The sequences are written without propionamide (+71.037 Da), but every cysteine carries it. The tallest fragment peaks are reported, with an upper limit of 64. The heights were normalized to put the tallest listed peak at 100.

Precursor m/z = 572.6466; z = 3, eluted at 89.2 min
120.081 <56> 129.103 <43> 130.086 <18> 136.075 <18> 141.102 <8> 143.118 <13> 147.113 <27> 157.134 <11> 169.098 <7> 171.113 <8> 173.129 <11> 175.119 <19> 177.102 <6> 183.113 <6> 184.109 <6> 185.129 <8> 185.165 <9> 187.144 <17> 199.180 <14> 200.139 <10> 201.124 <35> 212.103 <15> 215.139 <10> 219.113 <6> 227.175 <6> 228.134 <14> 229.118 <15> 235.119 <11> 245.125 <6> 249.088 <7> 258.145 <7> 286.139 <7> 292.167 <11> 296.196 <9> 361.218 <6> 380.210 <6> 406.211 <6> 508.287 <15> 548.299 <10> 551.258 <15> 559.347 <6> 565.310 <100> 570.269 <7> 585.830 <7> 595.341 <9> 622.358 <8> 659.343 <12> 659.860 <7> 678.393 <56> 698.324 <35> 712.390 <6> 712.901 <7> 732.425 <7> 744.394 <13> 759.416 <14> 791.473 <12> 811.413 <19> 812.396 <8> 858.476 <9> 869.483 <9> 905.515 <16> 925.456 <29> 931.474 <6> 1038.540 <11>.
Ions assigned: y1 +R = 175.119 | y3 +VS = 361.218 | y4 +F = 508.287 | y5 +G = 565.310 | y6 +I = 678.393 | y7 +L = 791.473 | y8 +N = 905.515 | b2 +PH = 235.119 | b6 = 551.258 | b7 +F = 698.324 | b8 +L = 811.413 | b8++ = 406.211 | b9 +N = 925.456 | b10 +L = 1038.540 | y2-NH3 = 245.125 | internal-IG-CO = 143.118 | internal-IG = 171.113 | internal-LI-CO = 199.180 | internal-LN-CO = 200.139 | internal-AF = 219.113 | internal-LI = 227.175 | internal-LN = 228.134 | Imm-F = 120.081
Sequences that fit:
  PHASSAFLNLIGFVSR, 0.99
Chemical formula: C79H122N22O21
From protein: Biliverdin reductase A (BLVRA, A0AAA9T1Q1)
Position in protein: 54-69
Taxon: Bos taurus

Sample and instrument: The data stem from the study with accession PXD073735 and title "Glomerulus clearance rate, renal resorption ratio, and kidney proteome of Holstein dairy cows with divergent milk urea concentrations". Species: Bos taurus. Experimental condition: strain: German Holstein; material: kidney cortex and medulla; medium: total mixed ration, 15% crude protein. Proteins were subjected to digestion with trypsin. The measurements were made on Q Exactive HF.